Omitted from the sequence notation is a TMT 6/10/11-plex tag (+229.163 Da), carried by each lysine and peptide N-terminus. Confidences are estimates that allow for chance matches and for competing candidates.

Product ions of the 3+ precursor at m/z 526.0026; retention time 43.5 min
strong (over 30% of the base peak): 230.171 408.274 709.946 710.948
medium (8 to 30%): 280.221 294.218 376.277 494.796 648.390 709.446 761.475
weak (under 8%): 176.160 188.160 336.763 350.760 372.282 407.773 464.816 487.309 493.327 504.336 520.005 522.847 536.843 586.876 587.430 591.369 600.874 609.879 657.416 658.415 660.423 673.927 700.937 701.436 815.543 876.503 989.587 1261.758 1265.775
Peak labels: 376.277 (y1), 504.336 (y2), 591.369 (y3), 648.390 (y4), 761.475 (y5), 876.503 (y6), 989.587 (y7), 587.430 (b1), 294.218 (b1²⁺), 350.760 (b2²⁺), 815.543 (b3), 408.274 (b3²⁺), 464.816 (b4²⁺), 493.327 (b5²⁺), 536.843 (b6²⁺), 600.874 (b7²⁺), 487.309 (y2-NH3), 520.005 (prec-H2O³⁺), 230.171 (intact tag)
Plausible peptides:
  KLDLGSQK (fairly high, 90%)
Molecular formula: C62[13C]12H129N14[15N]3O19 | Share of listed intensity explained: 58% | Cleavages seen: 7 of 7 | Residues the ladder does not order: none

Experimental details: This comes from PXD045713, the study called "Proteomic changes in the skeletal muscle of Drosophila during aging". Organism of origin: Drosophila melanogaster. Experimental condition: run type: fraction series; strain: w1118; material: thorax (skeletal muscle), male; mixed conditions: age 1 week and 8 weeks; fraction: 6. The proteins were cleaved with trypsin. The instrument was Orbitrap Fusion, and the fragmentation method was HCD.